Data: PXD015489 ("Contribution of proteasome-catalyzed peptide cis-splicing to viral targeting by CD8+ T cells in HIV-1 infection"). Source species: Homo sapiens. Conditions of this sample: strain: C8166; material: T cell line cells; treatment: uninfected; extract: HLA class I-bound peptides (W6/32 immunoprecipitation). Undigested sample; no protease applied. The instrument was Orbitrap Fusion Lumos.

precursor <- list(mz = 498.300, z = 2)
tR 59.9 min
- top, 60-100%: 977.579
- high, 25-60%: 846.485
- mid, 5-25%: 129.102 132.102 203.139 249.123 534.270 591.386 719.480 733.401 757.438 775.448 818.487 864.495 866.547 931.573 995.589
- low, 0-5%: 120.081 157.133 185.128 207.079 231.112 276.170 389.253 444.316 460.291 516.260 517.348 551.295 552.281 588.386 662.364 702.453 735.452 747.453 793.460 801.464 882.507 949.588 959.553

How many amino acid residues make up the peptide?
8 residues.

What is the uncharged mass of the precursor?
994.585 Da. Working: subtract the proton mass 1.00728 from the m/z, then multiply by 2.

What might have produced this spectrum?
EFKFKLAL (0.99)

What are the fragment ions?
| m/z | ion |
|---|---|
| 120.081 | Imm-F |
| 132.102 | y1 |
| 185.128 | y2-H2O |
| 203.139 | y2 |
| 249.123 | a2 |
| 389.253 | int. FKL |
| 444.316 | y4 |
| 460.291 | int. FKLA |
| 517.348 | int. KFKL |
| 534.270 | b4-H2O |
| 552.281 | b4 |
| 591.386 | y5 |
| 662.364 | b5-H2O |
| 702.453 | y6-NH3 |
| 719.480 | y6 |
| 775.448 | b6-H2O |
| 793.460 | b6 |
| 846.485 | b7-H2O |
| 864.495 | b7 |
| 866.547 | y7 |
| 995.589 | precursor |

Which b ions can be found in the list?
b4, b6 and b7.